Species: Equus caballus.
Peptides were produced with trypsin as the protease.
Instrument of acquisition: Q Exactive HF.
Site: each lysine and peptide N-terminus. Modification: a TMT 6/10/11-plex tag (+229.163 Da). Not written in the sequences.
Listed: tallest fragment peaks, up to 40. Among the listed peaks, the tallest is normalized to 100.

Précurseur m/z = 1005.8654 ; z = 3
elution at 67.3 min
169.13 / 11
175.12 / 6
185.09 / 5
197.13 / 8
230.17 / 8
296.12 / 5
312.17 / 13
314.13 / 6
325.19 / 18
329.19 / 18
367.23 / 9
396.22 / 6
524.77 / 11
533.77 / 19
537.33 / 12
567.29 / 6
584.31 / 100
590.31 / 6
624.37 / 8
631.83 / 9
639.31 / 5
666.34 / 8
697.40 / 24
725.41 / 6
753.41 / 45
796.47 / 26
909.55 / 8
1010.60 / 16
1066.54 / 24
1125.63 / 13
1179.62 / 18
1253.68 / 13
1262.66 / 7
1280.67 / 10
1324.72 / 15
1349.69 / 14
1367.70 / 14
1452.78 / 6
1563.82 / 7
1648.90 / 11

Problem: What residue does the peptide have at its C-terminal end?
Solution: Arginine, R.

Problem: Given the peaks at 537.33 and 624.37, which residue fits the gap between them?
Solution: The residue mass of serine (S) is 87.03, which matches the gap of 87.04.

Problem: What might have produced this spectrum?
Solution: HGLSEPSEITSPVQAQDTIVIPSAPGR, 0.99

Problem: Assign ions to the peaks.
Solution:
internal-PV-28	169.13
y1	175.12
internal-PS	185.09
internal-PV	197.13
whole tag	230.17
internal-SEP-18	296.12
y3-17	312.17
internal-SEP	314.13
internal-PVQ	325.19
y3	329.19
b1	367.23
internal-PVQA	396.22
b8-18^2	524.77
b8^2	533.77
b3	537.33
y6-17	567.29
y6	584.31
b9^2	590.31
b4	624.37
b10-18^2	631.83
internal-PVQAQD	639.31
y7	697.40
a5	725.41
b5	753.41
y8	796.47
y9	909.55
y10	1010.60
b8	1066.54
y11	1125.63
b9	1179.62
y12	1253.68
b10-18	1262.66
b10	1280.67
y13	1324.72
b11-18	1349.69
b11	1367.70
y14	1452.78
b13	1563.82
y16	1648.90

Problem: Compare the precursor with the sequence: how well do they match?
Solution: From the calculated m/z, 1005.8698, an error of -4.4 ppm follows.

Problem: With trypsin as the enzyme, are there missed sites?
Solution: Zero missed sites.

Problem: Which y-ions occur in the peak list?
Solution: y1, y3, y6, y7, y8, y9, y10, y11, y12, y13, y14 and y16.

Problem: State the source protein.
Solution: Myomesin 2 (MYOM2, F7AS17), residues 591 to 617.